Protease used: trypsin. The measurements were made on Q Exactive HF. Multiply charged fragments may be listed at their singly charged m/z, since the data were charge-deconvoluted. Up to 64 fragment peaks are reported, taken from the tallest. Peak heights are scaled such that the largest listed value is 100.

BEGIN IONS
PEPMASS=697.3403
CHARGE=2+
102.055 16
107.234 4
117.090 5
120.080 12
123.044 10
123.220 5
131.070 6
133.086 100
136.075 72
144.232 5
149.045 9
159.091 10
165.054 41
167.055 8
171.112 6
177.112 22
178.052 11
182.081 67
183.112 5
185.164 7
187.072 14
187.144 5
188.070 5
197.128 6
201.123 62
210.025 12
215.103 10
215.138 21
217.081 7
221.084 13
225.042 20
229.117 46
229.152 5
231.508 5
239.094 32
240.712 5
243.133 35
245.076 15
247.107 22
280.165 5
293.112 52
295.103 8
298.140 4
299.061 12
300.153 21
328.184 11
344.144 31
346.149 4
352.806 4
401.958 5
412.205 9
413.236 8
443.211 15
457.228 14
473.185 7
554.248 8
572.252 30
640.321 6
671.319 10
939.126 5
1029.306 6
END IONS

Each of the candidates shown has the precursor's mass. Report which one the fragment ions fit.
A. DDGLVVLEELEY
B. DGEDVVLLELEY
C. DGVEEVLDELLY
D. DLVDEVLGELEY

Choose D, DLVDEVLGELEY. Matched b and y fragment ions: 1 for A, 1 for B, 1 for C and 6 for D.

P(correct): 99%
Marked peaks:
102.055,Imm-E
136.075,Imm-Y
182.081,y1+
201.123,a2+
229.117,b2+
293.112,y2-H2O+
300.153,int(LGE)
328.184,b3+
344.144,int(VDE)
413.236,int(LGEL)
443.211,b4+
457.228,int(LVDE)
572.252,b5+
671.319,b6+